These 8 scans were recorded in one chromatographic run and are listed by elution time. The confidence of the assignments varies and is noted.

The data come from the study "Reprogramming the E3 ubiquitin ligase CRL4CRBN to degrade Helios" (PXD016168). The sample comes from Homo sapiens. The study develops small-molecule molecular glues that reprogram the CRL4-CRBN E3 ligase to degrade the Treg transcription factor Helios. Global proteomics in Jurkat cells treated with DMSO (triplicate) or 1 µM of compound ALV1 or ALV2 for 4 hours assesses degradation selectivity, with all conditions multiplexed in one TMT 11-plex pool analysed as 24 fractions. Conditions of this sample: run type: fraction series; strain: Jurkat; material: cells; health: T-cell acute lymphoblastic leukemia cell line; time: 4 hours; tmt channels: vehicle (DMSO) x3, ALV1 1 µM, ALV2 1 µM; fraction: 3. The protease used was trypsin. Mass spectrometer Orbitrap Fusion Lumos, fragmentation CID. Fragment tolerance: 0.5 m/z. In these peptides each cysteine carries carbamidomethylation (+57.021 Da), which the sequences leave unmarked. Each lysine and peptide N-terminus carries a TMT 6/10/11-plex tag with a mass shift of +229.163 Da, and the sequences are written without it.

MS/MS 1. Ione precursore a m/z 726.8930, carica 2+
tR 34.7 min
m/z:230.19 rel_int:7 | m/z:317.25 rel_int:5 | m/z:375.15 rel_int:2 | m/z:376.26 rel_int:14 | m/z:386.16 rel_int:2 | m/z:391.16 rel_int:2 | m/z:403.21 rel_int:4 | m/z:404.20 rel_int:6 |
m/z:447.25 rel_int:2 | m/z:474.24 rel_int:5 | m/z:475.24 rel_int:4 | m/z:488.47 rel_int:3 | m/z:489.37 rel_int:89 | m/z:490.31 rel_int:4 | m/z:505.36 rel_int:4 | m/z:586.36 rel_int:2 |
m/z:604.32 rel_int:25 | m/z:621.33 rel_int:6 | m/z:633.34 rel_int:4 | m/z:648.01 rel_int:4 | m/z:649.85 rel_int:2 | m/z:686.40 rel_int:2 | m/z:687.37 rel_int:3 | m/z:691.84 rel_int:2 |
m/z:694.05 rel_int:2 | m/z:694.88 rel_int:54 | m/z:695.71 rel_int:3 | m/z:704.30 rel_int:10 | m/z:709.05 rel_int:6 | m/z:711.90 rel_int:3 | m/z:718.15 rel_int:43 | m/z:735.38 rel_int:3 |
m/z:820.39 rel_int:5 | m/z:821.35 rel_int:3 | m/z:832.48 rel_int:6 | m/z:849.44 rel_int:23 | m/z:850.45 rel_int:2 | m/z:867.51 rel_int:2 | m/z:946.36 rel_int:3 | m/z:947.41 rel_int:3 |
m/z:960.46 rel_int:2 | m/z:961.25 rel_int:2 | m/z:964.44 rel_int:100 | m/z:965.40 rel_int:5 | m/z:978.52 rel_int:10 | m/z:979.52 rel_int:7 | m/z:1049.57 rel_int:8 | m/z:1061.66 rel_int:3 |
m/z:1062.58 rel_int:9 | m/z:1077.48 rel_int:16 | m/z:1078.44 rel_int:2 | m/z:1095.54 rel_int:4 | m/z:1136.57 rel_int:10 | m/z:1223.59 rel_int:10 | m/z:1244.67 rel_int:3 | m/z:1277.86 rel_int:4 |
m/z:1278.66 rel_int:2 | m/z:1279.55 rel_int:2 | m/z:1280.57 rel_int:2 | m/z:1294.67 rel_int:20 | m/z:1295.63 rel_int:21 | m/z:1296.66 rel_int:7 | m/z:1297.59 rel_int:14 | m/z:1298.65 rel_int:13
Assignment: SSAENMDLK (99%)
Cleavages seen: 7 of 8
Species: Homo sapiens
Labelled peaks: 964.44 = b7 | 489.37 = y2 | 718.15 = prec-H2O²⁺ | 604.32 = b4 or y3 | 849.44 = y5 | 1077.48 = b8 | 376.26 = y1 or a2 | 978.52 = y6 | 1136.57 = y8 | 1049.57 = y7 | 979.52 = y6+i | 404.20 = b2 | 965.40 = b7+i | 317.25 = b1 | 475.24 = b3 | 490.31 = y2+i | 947.41 = b7-NH3 | 946.36 = b7-H2O | 735.38 = y4 | 1078.44 = b8+i | 960.46 = y6-H2O | 850.45 = y5+i | 386.16 = b2-H2O | 447.25 = a3

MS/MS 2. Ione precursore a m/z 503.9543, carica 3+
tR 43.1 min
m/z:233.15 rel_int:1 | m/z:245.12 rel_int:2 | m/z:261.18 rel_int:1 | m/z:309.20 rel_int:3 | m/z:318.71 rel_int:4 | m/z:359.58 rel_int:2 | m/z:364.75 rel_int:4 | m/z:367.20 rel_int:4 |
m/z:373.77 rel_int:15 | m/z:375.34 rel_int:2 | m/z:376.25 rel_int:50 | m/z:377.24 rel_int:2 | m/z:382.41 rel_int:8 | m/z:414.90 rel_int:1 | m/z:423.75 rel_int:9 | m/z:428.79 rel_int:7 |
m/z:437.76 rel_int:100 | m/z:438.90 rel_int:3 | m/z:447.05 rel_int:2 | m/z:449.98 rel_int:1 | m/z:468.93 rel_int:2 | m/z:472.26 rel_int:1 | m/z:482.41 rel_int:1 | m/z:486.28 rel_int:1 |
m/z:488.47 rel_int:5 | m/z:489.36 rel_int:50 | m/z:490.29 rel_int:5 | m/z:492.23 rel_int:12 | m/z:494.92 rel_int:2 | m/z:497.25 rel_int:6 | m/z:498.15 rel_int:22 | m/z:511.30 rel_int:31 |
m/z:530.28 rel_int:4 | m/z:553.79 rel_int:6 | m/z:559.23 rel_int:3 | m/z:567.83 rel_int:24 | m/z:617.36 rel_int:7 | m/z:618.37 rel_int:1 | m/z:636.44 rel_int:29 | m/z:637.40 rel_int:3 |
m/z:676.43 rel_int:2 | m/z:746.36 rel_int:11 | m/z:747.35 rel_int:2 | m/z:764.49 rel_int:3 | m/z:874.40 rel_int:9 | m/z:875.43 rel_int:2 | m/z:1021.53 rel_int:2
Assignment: HYSEQFLK (99%)
Cleavages seen: 7 of 7
Species: Homo sapiens
Labelled peaks: 437.76 = b5²⁺ | 489.36 = y2 | 376.25 = y1 | 511.30 = b6²⁺ | 636.44 = y3 | 567.83 = b7²⁺ | 498.15 = prec-H2O³⁺ | 373.77 = b4²⁺ | 746.36 = b4 | 874.40 = b5 | 428.79 = b5-H2O²⁺ | 617.36 = b3 | 490.29 = y2+i | 364.75 = b4-H2O²⁺ | 367.20 = b1 | 530.28 = b2 | 318.71 = y3²⁺ | 309.20 = b3²⁺ | 764.49 = y4 | 637.40 = y3+i | 377.24 = y1+i | 747.35 = b4+i | 875.43 = b5+i | 1021.53 = b6

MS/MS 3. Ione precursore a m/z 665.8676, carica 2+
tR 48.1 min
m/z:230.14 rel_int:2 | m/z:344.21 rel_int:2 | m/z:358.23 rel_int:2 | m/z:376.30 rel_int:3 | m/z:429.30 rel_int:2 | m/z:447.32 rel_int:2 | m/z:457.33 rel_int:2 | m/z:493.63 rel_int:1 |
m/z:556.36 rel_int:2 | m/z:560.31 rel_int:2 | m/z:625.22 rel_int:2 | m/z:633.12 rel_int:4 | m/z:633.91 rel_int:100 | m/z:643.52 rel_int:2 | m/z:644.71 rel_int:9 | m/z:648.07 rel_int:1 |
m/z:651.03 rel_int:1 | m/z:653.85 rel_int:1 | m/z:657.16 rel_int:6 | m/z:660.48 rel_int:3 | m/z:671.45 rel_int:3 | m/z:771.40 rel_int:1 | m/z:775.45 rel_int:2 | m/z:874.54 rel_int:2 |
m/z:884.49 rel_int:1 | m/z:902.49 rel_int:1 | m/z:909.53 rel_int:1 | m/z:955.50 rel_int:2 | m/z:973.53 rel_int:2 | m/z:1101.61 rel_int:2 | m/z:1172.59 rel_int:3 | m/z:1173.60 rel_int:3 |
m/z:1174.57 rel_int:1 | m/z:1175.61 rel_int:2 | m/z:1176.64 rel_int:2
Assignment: QAMTFM(+15.99)K (90%)
Cleavages seen: 3 of 6
Species: Homo sapiens
Labelled peaks: 376.30 = y1 | 643.52 = b4-H2O | 973.53 = y6 | 429.30 = b2

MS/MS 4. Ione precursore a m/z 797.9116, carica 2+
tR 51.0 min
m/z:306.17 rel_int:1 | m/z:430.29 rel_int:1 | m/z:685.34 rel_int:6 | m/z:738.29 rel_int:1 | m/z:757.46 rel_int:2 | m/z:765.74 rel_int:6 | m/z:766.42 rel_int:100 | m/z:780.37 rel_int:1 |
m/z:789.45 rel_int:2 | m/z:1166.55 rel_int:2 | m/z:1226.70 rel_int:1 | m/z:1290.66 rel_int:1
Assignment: SISGPSVGVM(+15.99)EMR (80%); or SISGPSVGVMEM(+15.99)R (10%)
Species: Homo sapiens
Labelled peaks (top candidate): 306.17 = y2 | 430.29 = b2

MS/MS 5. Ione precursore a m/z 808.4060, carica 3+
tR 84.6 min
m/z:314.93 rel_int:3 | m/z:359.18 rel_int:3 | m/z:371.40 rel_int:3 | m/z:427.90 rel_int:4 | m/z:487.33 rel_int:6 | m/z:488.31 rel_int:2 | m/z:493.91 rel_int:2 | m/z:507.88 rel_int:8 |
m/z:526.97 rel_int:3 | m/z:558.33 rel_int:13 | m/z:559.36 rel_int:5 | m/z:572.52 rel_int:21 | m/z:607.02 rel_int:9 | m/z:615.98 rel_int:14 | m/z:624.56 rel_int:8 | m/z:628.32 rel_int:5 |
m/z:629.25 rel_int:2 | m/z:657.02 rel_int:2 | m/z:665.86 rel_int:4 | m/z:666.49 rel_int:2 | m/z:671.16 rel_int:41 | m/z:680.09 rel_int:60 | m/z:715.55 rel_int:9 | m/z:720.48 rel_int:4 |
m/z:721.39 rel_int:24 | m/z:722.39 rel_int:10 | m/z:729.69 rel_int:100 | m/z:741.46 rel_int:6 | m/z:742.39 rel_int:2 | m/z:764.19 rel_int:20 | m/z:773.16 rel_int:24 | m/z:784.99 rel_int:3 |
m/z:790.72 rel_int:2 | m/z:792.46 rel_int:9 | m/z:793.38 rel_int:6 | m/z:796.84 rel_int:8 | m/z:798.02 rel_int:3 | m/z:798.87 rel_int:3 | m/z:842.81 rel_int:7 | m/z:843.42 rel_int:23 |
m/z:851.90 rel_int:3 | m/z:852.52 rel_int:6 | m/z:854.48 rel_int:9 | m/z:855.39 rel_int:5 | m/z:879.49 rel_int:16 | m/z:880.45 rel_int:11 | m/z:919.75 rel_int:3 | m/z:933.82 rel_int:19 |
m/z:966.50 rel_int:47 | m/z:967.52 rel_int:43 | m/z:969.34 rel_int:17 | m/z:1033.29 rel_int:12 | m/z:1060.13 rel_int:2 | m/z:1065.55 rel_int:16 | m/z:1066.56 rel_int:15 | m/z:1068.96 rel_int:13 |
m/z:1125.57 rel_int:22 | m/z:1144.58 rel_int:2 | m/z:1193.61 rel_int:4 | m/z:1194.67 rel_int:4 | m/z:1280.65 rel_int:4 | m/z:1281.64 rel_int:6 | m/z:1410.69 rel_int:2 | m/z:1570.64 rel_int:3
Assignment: CTHLLCESQVSSAYAQAIR (99%)
Cleavages seen: 15 of 18
Species: Homo sapiens
Labelled peaks: 729.69 = b10²⁺ | 680.09 = b9²⁺ | 966.50 = y9 | 671.16 = b9-H2O²⁺ or b9-NH3²⁺ | 773.16 = b11²⁺ | 721.39 = y6 | 572.52 = b7²⁺ | 764.19 = b11-H2O²⁺ or b11-NH3²⁺ | 933.82 = b14²⁺ | 969.34 = b15²⁺ | 879.49 = y8 | 1065.55 = y10 | 615.98 = b8²⁺ | 558.33 = y5 | 1068.96 = b17²⁺ | 1033.29 = b16²⁺ | 880.45 = y8+i | 722.39 = y6+i | 792.46 = y7 | 854.48 = b5 | 507.88 = b6²⁺ | 741.46 = b4 | 487.33 = y4 | 855.39 = b5+i | 628.32 = b3 | 559.36 = y5+i | 1280.65 = y12 | 427.90 = b5²⁺ | 1193.61 = y11 | 720.48 = b10-H2O²⁺ | 371.40 = b4²⁺ | 359.18 = y3 | 851.90 = b13²⁺ | 742.39 = b4+i | 629.25 = b3+i | 488.31 = y4+i

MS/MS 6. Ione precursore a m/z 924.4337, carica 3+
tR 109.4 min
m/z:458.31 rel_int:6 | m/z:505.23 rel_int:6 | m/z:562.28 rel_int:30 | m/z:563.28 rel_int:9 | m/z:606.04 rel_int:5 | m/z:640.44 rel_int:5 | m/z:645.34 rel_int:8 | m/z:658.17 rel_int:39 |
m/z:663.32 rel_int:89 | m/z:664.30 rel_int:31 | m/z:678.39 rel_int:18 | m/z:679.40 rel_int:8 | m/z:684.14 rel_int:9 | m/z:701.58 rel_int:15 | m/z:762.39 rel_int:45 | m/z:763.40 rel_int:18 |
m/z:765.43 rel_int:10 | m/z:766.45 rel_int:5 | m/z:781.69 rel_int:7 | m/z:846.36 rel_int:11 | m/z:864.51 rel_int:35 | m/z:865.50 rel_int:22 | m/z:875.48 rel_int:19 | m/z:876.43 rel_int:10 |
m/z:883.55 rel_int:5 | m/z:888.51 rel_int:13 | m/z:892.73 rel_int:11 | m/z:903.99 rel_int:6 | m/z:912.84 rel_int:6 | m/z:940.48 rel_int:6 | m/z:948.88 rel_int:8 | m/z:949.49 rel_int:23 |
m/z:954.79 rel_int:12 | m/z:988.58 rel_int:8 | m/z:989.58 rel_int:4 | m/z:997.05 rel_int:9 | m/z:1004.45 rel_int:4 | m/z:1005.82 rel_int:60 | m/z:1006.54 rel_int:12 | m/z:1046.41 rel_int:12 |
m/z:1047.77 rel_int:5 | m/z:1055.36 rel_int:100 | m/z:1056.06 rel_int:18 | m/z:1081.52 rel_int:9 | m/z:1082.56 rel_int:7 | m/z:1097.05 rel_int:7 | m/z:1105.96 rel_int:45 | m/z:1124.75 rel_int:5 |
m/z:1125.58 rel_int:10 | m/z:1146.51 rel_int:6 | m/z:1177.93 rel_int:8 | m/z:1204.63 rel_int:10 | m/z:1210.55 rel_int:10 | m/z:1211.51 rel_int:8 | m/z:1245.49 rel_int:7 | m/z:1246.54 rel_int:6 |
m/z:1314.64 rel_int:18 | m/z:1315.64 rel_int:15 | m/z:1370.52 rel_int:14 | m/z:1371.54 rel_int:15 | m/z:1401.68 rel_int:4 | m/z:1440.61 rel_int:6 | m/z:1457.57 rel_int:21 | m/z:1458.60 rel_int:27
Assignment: VEGYSVGCECSPGGDLLVTGSADGR (99%)
Cleavages seen: 15 of 24
Species: Homo sapiens
Labelled peaks: 1055.36 = b18²⁺ | 663.32 = y7 | 1005.82 = b17²⁺ | 1105.96 = b19²⁺ | 762.39 = y8 | 658.17 = y14²⁺ | 864.51 = b6 | 664.30 = y7+i | 562.28 = y6 | 865.50 = b6+i | 1457.57 = b11 | 875.48 = y9 | 678.39 = b4 | 1314.64 = y14 | 763.40 = y8+i | 1315.64 = y14+i | 701.58 = y15²⁺ | 1370.52 = b10 | 954.79 = y19²⁺ | 892.73 = b15²⁺ | 846.36 = y17²⁺ | 765.43 = b5 | 1210.55 = b9 | 876.43 = y9+i | 1081.52 = b8 | 563.28 = y6+i | 1177.93 = b21²⁺ | 645.34 = y7-H2O | 948.88 = b16²⁺ | 1211.51 = b9+i | 679.40 = b4+i | 988.58 = y10 | 1082.56 = b8+i | 458.31 = b2 | 505.23 = y5 | 766.45 = b5+i | 883.55 = b15-H2O²⁺ | 1047.77 = y21²⁺ | 1401.68 = y15 | 989.58 = y10+i

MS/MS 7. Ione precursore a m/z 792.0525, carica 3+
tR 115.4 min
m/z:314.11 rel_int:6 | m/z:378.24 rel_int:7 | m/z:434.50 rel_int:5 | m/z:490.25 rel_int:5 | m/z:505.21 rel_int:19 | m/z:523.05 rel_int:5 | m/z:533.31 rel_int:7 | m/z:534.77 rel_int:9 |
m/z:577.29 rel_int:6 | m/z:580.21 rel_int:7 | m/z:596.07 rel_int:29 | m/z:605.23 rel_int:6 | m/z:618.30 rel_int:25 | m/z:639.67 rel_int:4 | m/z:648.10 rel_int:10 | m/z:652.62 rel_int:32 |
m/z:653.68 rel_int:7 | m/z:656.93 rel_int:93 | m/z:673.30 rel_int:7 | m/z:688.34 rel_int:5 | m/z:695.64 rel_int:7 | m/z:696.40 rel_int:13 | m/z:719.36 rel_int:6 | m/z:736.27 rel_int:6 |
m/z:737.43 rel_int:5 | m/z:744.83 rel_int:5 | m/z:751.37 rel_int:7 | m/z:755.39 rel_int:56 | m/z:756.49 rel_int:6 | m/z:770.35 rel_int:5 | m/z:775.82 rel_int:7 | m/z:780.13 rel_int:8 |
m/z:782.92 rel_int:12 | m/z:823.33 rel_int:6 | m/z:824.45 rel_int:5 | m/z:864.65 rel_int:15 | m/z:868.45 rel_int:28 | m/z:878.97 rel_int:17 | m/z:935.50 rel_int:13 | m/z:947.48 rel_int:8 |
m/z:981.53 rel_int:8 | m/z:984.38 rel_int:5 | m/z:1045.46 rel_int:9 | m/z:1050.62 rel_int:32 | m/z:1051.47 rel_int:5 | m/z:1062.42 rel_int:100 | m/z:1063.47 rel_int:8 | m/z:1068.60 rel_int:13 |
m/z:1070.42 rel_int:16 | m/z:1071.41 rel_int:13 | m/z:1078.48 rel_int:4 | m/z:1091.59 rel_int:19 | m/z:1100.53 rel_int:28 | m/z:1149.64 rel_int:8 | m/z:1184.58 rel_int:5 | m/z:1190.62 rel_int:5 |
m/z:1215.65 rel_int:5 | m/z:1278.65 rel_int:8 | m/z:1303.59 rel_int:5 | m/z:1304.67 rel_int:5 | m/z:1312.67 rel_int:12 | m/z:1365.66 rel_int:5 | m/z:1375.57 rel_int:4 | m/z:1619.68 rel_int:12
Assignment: SNQNNCDPFSLLHINTDR (99%)
Cleavages seen: 11 of 17
Species: Homo sapiens
Labelled peaks: 1062.42 = b7 | 656.93 = y11²⁺ | 755.39 = y6 | 1100.53 = b17²⁺ | 868.45 = y7 | 618.30 = y5 | 505.21 = y4 | 1091.59 = b17-H2O²⁺ | 878.97 = b13²⁺ | 1068.60 = y9 | 935.50 = b14²⁺ | 1312.67 = y11 | 1619.68 = b12 | 534.77 = y9²⁺ | 1045.46 = b7-NH3 | 981.53 = y8 | 1063.47 = b7+i | 947.48 = b6 | 378.24 = y6²⁺ | 673.30 = b4 | 756.49 = y6+i | 744.83 = b11-H2O²⁺ | 688.34 = b10-H2O²⁺ | 1215.65 = y10 | 770.35 = b5-NH3 | 1375.57 = b10-H2O

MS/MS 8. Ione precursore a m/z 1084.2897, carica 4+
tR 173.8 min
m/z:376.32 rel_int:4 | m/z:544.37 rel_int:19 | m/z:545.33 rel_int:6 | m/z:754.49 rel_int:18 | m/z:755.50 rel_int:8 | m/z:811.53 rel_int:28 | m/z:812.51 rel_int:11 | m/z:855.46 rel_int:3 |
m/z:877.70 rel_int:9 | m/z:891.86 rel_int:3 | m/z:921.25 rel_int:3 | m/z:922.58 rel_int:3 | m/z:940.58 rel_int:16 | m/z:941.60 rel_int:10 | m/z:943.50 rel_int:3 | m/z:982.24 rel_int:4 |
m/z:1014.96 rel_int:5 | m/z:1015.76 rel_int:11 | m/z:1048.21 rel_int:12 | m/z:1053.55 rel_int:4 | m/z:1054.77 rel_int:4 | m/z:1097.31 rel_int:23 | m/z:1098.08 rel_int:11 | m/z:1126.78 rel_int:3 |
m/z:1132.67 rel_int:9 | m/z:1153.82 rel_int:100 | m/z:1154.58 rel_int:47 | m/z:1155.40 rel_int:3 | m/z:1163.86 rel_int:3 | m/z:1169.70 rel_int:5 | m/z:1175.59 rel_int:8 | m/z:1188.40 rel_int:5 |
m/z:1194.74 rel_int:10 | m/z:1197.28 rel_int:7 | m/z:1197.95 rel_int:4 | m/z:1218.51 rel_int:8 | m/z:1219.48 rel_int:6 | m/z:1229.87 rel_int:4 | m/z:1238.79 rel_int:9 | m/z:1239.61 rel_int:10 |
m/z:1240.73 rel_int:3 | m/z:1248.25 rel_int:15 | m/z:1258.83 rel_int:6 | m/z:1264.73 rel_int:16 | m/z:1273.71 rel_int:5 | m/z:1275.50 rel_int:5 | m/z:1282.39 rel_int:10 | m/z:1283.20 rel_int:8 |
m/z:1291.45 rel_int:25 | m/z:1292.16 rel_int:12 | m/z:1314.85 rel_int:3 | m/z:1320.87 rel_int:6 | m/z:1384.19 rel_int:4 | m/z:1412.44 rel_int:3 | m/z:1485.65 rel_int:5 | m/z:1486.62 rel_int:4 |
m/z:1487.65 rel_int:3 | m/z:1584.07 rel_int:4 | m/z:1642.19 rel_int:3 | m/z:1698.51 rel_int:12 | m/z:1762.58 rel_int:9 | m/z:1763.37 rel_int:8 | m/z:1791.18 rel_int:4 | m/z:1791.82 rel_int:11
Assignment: YDVDLSLTTQDTEHDMVISTSPSGGSEADIEGPLPAK (90%)
Cleavages seen: 11 of 36
Species: Homo sapiens
Labelled peaks: 1153.82 = b18²⁺ | 811.53 = y6 | 1291.45 = b21²⁺ | 1097.31 = b17²⁺ | 544.37 = y3 | 754.49 = y5 | 940.58 = y7 | 812.51 = y6+i | 1239.61 = y10 | 941.60 = y7+i | 1282.39 = b21-H2O²⁺ | 1238.79 = b20-H2O²⁺ | 877.70 = y16²⁺ | 1762.58 = b31²⁺ | 755.50 = y5+i | 1197.28 = b19²⁺ | 545.33 = y3+i | 1014.96 = y19²⁺ | 1053.55 = y8 | 376.32 = y1 | 1240.73 = y10+i